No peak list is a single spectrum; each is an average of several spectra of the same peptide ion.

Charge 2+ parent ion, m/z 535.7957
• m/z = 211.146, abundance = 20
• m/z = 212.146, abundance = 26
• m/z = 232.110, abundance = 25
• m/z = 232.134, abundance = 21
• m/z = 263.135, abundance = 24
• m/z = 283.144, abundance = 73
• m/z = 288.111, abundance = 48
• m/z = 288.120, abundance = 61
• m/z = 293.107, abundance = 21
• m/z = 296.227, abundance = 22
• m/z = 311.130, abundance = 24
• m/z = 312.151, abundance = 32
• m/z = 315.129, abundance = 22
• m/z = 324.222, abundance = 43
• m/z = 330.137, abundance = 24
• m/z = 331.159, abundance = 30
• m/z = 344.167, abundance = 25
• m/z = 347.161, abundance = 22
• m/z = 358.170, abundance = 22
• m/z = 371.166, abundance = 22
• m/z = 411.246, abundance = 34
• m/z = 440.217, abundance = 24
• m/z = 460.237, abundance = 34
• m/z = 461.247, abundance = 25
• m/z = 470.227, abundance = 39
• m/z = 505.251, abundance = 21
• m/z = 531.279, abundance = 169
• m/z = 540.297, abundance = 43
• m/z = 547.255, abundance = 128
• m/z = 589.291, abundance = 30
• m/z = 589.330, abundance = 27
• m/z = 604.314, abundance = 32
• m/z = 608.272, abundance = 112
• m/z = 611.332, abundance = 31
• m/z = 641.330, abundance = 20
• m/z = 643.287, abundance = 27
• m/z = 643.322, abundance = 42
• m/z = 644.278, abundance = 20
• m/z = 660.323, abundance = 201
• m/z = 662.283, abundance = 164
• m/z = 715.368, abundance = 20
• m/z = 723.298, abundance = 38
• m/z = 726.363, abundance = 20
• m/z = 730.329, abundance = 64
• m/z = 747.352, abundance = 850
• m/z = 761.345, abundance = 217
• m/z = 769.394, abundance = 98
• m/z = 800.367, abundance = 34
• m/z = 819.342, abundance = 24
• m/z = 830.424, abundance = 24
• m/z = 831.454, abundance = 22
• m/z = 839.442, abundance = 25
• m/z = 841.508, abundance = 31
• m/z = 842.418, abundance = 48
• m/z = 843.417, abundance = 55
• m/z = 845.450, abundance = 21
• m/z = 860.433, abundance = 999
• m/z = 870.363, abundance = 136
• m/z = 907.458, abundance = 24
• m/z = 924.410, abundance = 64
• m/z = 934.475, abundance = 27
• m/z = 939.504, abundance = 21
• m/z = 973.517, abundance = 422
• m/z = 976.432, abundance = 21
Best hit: PLISEALDGR (very high, 99%)
PTMs: none | Explained intensity: 62% | Stretches of unproven order: G9-R10
Peak labels:
• m/z = 211.146, abundance = 20, annotation = b2
• m/z = 212.146, abundance = 26, annotation = ?
• m/z = 232.110, abundance = 25, annotation = ?
• m/z = 232.134, abundance = 21, annotation = y2
• m/z = 263.135, abundance = 24, annotation = ?
• m/z = 283.144, abundance = 73, annotation = ?
• m/z = 288.111, abundance = 48, annotation = internal SEA
• m/z = 288.120, abundance = 61, annotation = ?
• m/z = 293.107, abundance = 21, annotation = ?
• m/z = 296.227, abundance = 22, annotation = a3
• m/z = 311.130, abundance = 24, annotation = ?
• m/z = 312.151, abundance = 32, annotation = ?
• m/z = 315.129, abundance = 22, annotation = ?
• m/z = 324.222, abundance = 43, annotation = b3
• m/z = 330.137, abundance = 24, annotation = y3-NH3
• m/z = 331.159, abundance = 30, annotation = ?
• m/z = 344.167, abundance = 25, annotation = ?
• m/z = 347.161, abundance = 22, annotation = y3
• m/z = 358.170, abundance = 22, annotation = ?
• m/z = 371.166, abundance = 22, annotation = ?
• m/z = 411.246, abundance = 34, annotation = b4
• m/z = 440.217, abundance = 24, annotation = ?
• m/z = 460.237, abundance = 34, annotation = y4
• m/z = 461.247, abundance = 25, annotation = ?
• m/z = 470.227, abundance = 39, annotation = ?
• m/z = 505.251, abundance = 21, annotation = ?
• m/z = 531.279, abundance = 169, annotation = y5
• m/z = 540.297, abundance = 43, annotation = b5
• m/z = 547.255, abundance = 128, annotation = ?
• m/z = 589.291, abundance = 30, annotation = ?
• m/z = 589.330, abundance = 27, annotation = ?
• m/z = 604.314, abundance = 32, annotation = ?
• m/z = 608.272, abundance = 112, annotation = ?
• m/z = 611.332, abundance = 31, annotation = b6
• m/z = 641.330, abundance = 20, annotation = ?
• m/z = 643.287, abundance = 27, annotation = y6-NH3
• m/z = 643.322, abundance = 42, annotation = ?
• m/z = 644.278, abundance = 20, annotation = ?
• m/z = 660.323, abundance = 201, annotation = y6
• m/z = 662.283, abundance = 164, annotation = ?
• m/z = 715.368, abundance = 20, annotation = ?
• m/z = 723.298, abundance = 38, annotation = ?
• m/z = 726.363, abundance = 20, annotation = ?
• m/z = 730.329, abundance = 64, annotation = y7-NH3
• m/z = 747.352, abundance = 850, annotation = y7
• m/z = 761.345, abundance = 217, annotation = ?
• m/z = 769.394, abundance = 98, annotation = ?
• m/z = 800.367, abundance = 34, annotation = ?
• m/z = 819.342, abundance = 24, annotation = ?
• m/z = 830.424, abundance = 24, annotation = ?
• m/z = 831.454, abundance = 22, annotation = ?
• m/z = 839.442, abundance = 25, annotation = b8
• m/z = 841.508, abundance = 31, annotation = ?
• m/z = 842.418, abundance = 48, annotation = y8-H2O
• m/z = 843.417, abundance = 55, annotation = y8-NH3
• m/z = 845.450, abundance = 21, annotation = ?
• m/z = 860.433, abundance = 999, annotation = y8
• m/z = 870.363, abundance = 136, annotation = ?
• m/z = 907.458, abundance = 24, annotation = ?
• m/z = 924.410, abundance = 64, annotation = ?
• m/z = 934.475, abundance = 27, annotation = ?
• m/z = 939.504, abundance = 21, annotation = ?
• m/z = 973.517, abundance = 422, annotation = y9
• m/z = 976.432, abundance = 21, annotation = ?

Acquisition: Origin (species): Zea mays. The fragments were produced by CID.